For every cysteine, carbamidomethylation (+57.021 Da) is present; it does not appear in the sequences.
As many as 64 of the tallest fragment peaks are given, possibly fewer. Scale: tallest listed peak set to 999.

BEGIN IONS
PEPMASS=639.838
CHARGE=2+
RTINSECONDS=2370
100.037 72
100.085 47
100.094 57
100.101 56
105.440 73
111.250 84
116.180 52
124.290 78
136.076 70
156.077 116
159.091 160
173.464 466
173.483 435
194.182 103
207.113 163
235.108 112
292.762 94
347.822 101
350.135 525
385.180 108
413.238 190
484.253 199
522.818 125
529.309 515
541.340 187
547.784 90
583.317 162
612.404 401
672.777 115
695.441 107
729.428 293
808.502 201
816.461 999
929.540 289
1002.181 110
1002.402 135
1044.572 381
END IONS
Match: AYDISSLPASVR - 0.90
Explained intensity: 45%; Bond coverage: 5 of 11; Measured neutral mass: 1277.661 Da; Peptide ends: one end was not made by the enzyme; Order not shown by the fragments: A1-Y2, S6-L7, P8-R12
Fragment ions:
816.461,y(8)+
350.135,b(3)+
529.309,y(5)+
1044.572,y(10)+
729.428,y(7)+
929.540,y(9)+
207.113,a(2)+
235.108,b(2)+
136.076,Imm-Y

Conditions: Biological source: Schizosaccharomyces japonicus. Sample conditions: material: vegetative cells; genotype: Pab2-TurboID fusion; treatment: bait: Pab2-TurboID proximity labeling; extract: streptavidin enrichment of biotinylated proteins. Proteolysis: trypsin. Note that the data were acquired on Orbitrap Fusion with HCD fragmentation.